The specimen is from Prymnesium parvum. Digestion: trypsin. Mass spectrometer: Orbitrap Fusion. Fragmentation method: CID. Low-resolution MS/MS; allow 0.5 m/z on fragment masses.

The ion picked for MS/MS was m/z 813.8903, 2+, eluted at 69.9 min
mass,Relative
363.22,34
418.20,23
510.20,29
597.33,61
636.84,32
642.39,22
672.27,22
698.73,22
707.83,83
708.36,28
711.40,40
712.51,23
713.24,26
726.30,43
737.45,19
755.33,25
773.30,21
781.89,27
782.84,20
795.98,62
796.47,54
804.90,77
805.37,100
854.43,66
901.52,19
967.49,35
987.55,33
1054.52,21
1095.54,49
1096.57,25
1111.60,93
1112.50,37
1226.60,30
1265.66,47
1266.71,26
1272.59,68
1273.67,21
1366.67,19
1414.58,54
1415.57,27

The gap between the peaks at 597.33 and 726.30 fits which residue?
The difference is 128.97, which corresponds to glutamate (E), residue mass 129.04.

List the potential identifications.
{"VLSTDGSLQESFSEK": "99%"}

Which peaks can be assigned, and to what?
363.22 [y3]; 510.20 [y4]; 597.33 [y5]; 726.30 [y6]; 854.43 [y7]; 967.49 [y8]; 1054.52 [y9]; 1111.60 [y10]; 1226.60 [y11]; 1414.58 [y13]; 707.83 [y13 2+]; 773.30 [b8]; 901.52 [b9]; 642.39 [b7-H2O]; 755.33 [b8-H2O or y14-H2O 2+]; 805.37 [parent-H2O 2+]; 1112.50 [y10 M+1]; 1415.57 [y13 M+1]

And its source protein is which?
Formin-like protein (AB1Y20_000433, A0AB34K8I5), residues 214 to 228.